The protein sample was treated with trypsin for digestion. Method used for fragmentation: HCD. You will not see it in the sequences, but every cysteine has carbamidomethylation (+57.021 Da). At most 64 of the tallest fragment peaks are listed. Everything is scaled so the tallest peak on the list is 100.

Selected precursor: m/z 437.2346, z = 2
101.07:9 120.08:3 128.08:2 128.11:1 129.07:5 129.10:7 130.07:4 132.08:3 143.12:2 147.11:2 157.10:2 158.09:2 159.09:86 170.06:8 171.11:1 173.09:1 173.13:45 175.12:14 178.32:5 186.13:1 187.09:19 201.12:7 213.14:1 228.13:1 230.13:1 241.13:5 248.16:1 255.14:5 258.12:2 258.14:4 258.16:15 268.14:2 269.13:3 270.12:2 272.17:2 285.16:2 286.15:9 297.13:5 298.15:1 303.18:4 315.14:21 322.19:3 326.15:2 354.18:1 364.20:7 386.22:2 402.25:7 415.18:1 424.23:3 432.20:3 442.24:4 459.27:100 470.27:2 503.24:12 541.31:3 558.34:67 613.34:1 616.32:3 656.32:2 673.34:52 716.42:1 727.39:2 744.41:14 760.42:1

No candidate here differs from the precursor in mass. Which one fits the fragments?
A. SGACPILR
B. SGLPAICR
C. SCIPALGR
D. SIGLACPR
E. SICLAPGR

D
Matches among the b and y ions: 1 for A, 3 for B, 1 for C, 8 for D and 3 for E.

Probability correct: 0.99
Ions assigned:
- y1-NH3, 158.09
- a2, 173.13
- y1, 175.12
- b2, 201.12
- y2-NH3, 255.14
- b3, 258.14
- y2, 272.17
- y3-NH3, 415.18
- y3, 432.20
- y4, 503.24
- y5, 616.32
- y6-NH3, 656.32
- y6, 673.34
Probable co-eluting peptide: GAWVGVQR (2+, m/z 436.74): b2 129.07, y2 303.18, b3 315.14, y3 402.25, y4 459.27, y5 558.34, y6 744.41